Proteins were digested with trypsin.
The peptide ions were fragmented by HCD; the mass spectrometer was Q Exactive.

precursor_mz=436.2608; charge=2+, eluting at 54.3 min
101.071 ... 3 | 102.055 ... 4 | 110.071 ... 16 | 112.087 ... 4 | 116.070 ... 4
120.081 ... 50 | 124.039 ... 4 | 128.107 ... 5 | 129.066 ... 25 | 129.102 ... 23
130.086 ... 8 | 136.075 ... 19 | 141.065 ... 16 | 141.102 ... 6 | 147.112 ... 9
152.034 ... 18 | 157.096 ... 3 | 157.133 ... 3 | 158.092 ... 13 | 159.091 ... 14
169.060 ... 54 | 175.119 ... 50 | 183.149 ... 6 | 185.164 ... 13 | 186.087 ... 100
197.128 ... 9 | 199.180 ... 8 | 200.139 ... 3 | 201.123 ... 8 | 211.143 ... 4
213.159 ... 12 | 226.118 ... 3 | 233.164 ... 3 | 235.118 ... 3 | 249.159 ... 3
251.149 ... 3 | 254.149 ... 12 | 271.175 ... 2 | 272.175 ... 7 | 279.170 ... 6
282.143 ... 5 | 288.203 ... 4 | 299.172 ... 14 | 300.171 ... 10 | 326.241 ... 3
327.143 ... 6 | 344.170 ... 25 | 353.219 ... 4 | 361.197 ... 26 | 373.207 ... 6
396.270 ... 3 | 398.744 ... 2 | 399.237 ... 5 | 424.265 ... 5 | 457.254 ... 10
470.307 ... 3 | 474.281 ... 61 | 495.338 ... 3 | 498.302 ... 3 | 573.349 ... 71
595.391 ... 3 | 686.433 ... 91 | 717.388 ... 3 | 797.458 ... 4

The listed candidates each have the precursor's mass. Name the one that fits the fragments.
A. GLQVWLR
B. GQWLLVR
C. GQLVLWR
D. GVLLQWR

C, peptide GQLVLWR. In terms of matched b and y ions, the counts are 5 for A, 3 for B, 7 for C and 3 for D.

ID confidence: 99%
Peak annotations: 101.071 -> imm(Q) | 112.087 -> imm(R-17) | 158.092 -> a2 | 159.091 -> imm(W) | 169.060 -> b2-17 | 175.119 -> y1 | 185.164 -> internal-LV-28 | 186.087 -> b2 | 213.159 -> internal-LV | 271.175 -> a3 | 272.175 -> internal-LW-28 | 282.143 -> b3-17 | 299.172 -> b3 | 300.171 -> internal-LW | 326.241 -> internal-LVL | 344.170 -> y2-17 | 361.197 -> y2 | 399.237 -> y6-17^2 | 457.254 -> y3-17 | 474.281 -> y3 | 573.349 -> y4 | 686.433 -> y5 | 797.458 -> y6-17